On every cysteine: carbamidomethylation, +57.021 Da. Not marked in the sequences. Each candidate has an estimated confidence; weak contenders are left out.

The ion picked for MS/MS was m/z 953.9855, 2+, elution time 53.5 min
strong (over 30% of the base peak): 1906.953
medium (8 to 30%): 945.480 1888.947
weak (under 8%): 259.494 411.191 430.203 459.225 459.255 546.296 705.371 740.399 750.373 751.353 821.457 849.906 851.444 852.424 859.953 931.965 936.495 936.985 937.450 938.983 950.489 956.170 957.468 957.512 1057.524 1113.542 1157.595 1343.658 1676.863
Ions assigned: 459.255 y4, 546.296 y5 +S, 957.468 y8 +YTF, 1157.595 y10 +TV, 1676.863 y15, 750.373 b7, 950.489 b9 +TV, 1113.542 b10 +Y, 411.191 b4-H2O, 1343.658 b12-H2O, 945.480 precursor-NH3(2+), 1906.953 precursor
Best candidate: ETPTALHTVYTFSPQSK, 90%
PTMs: none
Molecular formula: C86H131N21O28
Monoisotopic mass: 1905.9472 Da
Matched intensity: 74%
Bonds covered: 6 of 16
Specificity: one end was not made by the enzyme
Order taken from the database: E1-T2, P3-H7, T8-V9, T11-F12, P14-K17

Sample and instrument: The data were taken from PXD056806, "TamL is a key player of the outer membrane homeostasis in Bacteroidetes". The sample derives from Flavobacterium johnsoniae. Sample conditions: medium: CYE medium. Proteins were proteolysed with trypsin. The experiment used timsTOF Pro as its mass spectrometer.